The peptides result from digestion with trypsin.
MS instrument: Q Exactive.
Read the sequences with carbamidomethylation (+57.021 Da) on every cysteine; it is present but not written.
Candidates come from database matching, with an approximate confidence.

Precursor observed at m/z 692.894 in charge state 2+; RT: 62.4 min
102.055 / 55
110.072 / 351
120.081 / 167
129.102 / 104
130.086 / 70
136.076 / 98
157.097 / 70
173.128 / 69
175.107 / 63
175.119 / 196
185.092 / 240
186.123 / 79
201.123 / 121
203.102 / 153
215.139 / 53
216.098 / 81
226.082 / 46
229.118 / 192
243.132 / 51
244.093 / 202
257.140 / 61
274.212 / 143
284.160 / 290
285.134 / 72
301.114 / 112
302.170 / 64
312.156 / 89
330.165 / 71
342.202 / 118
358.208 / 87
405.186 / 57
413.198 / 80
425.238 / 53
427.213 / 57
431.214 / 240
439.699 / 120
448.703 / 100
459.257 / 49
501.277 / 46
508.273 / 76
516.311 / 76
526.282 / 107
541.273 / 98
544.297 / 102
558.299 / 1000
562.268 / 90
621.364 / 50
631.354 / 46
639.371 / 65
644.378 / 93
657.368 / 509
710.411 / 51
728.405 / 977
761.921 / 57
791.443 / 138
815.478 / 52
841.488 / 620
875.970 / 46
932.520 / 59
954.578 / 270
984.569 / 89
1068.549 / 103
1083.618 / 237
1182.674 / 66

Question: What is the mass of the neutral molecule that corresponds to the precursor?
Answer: Result 1383.773 Da; calc: (m/z − 1.00728) × 2.

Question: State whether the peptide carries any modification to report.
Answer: No, none.

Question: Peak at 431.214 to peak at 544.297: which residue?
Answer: Gap: 113.083 | Match: leucine or isoleucine (L/I) | Residue mass: 113.084

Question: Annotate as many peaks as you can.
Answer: 102.06 = imm(E); 173.13 = internal-TV-CO; 175.11 = a2; 175.12 = y1; 185.09 = b2-H2O; 201.12 = internal-TV; 203.10 = b2; 215.14 = internal-EL-CO; 229.12 = internal-VE; 243.13 = internal-EL; 284.16 = b3-H2O; 302.17 = b3; 312.16 = internal-TVE-H2O; 330.17 = internal-TVE; 342.20 = internal-VEL; 413.20 = b4-H2O; 431.21 = b4; 526.28 = b5-H2O; 541.27 = y5-NH3; 544.30 = b5; 558.30 = y5; 639.37 = b6-H2O; 657.37 = y6; 710.41 = b7-H2O; 841.49 = y8; 954.58 = y9; 1083.62 = y10; 1182.67 = y11

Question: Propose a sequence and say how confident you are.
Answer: TTVELLAVPTANR (confident)

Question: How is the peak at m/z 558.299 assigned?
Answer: m/z 558.299 is labelled y5, which refers to the last 5 residues (PTANR), charge 1+.

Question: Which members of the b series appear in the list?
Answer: b2, b3, b4 and b5.

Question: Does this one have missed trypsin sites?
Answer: No missed sites.

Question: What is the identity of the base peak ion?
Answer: At m/z 558.299 the ion is y5, which denotes the last 5 residues (PTANR), charge 1+.